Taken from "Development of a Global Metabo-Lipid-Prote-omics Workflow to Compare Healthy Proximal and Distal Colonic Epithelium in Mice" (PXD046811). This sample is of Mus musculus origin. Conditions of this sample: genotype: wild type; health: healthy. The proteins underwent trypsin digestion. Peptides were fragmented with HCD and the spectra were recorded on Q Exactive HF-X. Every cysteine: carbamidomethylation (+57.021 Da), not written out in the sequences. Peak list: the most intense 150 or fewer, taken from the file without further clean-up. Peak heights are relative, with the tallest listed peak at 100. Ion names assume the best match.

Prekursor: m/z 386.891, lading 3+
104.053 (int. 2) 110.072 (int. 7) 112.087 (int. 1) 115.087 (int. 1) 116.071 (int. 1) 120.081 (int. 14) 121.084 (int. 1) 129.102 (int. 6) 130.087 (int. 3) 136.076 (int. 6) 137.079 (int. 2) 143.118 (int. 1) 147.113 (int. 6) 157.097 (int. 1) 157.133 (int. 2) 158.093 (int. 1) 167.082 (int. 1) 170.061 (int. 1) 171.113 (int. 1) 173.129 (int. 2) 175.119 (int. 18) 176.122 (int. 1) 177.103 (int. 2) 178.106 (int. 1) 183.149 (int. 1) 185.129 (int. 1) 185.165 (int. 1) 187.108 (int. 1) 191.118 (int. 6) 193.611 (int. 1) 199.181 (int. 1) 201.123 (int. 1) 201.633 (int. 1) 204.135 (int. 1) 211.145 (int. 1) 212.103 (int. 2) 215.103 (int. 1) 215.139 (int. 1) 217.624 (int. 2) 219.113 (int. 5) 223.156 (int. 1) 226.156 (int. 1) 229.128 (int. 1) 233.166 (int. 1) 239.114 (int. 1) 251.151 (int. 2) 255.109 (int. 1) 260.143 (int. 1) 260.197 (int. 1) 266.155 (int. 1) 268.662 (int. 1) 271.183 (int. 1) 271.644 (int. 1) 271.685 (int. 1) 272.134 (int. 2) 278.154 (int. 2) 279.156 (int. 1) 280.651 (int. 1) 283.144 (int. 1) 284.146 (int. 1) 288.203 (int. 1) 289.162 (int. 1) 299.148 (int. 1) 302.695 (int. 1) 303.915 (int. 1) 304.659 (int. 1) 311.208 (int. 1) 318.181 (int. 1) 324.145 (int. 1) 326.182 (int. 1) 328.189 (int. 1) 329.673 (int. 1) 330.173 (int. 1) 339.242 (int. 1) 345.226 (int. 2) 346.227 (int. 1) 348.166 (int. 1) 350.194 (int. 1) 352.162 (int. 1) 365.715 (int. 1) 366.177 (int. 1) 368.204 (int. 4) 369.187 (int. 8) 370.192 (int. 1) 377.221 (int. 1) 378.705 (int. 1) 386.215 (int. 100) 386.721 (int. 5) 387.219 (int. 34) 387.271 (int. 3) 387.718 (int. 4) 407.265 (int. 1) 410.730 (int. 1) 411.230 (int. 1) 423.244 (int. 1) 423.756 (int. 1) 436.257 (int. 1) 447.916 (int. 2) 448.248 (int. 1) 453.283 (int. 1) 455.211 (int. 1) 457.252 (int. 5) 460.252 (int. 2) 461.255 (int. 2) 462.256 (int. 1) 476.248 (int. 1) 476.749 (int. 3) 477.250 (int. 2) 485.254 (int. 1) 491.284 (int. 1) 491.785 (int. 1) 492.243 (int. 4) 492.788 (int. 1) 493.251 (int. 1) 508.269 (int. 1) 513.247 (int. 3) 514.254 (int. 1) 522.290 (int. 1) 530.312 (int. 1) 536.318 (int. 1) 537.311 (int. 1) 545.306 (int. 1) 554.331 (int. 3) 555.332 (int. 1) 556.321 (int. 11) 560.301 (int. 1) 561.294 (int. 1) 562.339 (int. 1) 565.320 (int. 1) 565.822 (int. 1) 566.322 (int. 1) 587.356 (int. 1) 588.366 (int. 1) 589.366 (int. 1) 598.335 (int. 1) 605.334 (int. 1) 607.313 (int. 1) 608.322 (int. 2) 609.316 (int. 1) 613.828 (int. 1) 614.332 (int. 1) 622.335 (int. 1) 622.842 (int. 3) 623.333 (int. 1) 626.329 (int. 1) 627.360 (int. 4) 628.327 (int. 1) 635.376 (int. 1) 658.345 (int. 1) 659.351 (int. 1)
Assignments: y1 at 147.11, y2 at 278.15, y3 at 377.22, y4 at 492.24, y5 at 605.33, b2 at 226.16, b3 at 339.24, b4 at 453.28, b5 at 554.33, y1-18 at 129.10, y1-17 at 130.09, y2-18 at 260.14, b4-17 at 436.26, b5-18 at 536.32, b5-18^2 at 268.66, Imm-M at 104.05, y2 isotope at 279.16, y4 isotope at 493.25, b5 isotope at 555.33
Top hit: KPLNTLDVMK (probable, 90%)
Modified residues: none
Formula: C51H91N13O15S
Monoisotopic mass: 1157.6478 Da
Matched intensity: 9%
Backbone bonds with an ion: 8 of 9
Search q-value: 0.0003
Protein: Synaptopodin-2 (Synpo2, Q91YE8)
Species: Mus musculus
Residues the ladder does not order: K1-P2